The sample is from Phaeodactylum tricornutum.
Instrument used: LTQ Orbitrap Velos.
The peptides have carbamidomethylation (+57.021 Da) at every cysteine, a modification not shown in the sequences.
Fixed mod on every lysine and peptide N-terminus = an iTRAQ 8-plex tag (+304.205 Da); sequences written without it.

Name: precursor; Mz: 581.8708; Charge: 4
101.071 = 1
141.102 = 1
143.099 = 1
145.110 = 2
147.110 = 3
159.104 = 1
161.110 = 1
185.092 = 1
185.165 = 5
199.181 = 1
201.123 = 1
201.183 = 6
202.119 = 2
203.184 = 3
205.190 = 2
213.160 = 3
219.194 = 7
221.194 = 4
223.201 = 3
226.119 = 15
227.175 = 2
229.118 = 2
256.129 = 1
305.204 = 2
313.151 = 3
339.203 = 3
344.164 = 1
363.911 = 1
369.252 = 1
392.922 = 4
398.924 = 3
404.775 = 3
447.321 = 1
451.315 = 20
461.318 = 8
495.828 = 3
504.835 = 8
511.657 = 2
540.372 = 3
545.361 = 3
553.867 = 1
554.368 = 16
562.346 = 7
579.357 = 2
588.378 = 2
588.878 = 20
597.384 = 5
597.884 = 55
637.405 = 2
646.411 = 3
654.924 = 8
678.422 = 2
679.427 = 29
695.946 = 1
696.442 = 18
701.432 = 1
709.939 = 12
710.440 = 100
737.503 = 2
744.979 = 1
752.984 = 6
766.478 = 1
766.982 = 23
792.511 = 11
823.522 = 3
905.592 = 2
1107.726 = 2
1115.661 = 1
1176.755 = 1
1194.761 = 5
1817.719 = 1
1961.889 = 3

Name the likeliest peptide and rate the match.
KALSVSPQILVEK
Confidence: 0.99
Alternative assignments: none close

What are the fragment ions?
b(8)²⁺ 710.440
b(6)²⁺ 597.884
y(3) 679.427
b(9)²⁺ 766.982
b(6)-H2O²⁺ 588.878
y(1) 451.315
b(5)²⁺ 554.368
internal PQ 226.119
y(4) 792.511
b(3)²⁺ 461.318
b(4)²⁺ 504.835
y(2)-H2O 562.346
internal LV-CO 185.165
b(6) 1194.761
b(2)²⁺ 404.775
b(7)²⁺ 646.411
internal SPQ 313.151
internal PQI 339.203
b(10)²⁺ 823.522
b(4)-H2O²⁺ 495.828
b(5)-H2O²⁺ 545.361
internal LV 213.160
b(7)-H2O²⁺ 637.405
y(5) 905.592
b(5) 1107.726
b(1) 737.503
internal IL 227.175
internal VE 229.118
b(8)-H2O²⁺ 701.432
internal LS 201.123
internal SP 185.092
internal IL-CO 199.181
b(6)-H2O 1176.755
imm. Q 101.071

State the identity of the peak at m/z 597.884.
The peak at m/z 597.884 belongs to b(6)²⁺, i.e. the first 6 residues (KALSVS), charge 2+.

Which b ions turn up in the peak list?
b1, b2, b3, b4, b5, b6, b7, b8, b9 and b10.

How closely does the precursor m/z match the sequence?
Against the calculated m/z of 581.8725, the error is -2.8 ppm.